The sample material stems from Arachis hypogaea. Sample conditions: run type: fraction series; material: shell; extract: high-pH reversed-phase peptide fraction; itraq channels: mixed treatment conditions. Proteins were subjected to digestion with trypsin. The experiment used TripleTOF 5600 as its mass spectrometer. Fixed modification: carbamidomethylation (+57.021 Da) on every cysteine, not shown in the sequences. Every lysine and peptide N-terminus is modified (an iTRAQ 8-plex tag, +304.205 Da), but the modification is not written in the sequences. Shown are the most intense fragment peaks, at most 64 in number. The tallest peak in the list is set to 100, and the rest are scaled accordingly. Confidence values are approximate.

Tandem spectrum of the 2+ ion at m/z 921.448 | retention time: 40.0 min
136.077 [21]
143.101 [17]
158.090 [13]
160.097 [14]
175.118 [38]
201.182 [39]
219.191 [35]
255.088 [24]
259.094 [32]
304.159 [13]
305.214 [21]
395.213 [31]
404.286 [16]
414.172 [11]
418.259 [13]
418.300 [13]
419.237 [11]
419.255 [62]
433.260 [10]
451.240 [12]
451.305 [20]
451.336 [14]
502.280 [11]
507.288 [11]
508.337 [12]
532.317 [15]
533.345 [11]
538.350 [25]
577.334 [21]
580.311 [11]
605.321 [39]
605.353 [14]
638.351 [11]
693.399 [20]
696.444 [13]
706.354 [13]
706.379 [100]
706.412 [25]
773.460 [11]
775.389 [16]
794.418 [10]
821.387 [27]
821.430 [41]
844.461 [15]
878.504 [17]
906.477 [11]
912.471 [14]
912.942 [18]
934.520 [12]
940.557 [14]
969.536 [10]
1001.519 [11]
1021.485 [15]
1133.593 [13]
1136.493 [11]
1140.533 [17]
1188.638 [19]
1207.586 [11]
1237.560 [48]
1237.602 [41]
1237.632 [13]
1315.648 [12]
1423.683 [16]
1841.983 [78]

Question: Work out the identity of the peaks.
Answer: y1 at 175.118 | y2 at 304.159 | y6 at 706.379 | y7 at 821.430 | y10 at 1140.533 | y11 at 1237.602 | y12 at 1423.683 | b1 at 419.255 | b5 at 906.477 | b6 at 1021.485 | b8 at 1207.586 | y1-NH3 at 158.090 | a2 at 577.334 | parent-H2O 2+ at 912.471 | parent-NH3 2+ at 912.942 | tag ion at 305.214

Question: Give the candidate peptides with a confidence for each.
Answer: NWPGFDN(deam)ALAFER (near certain)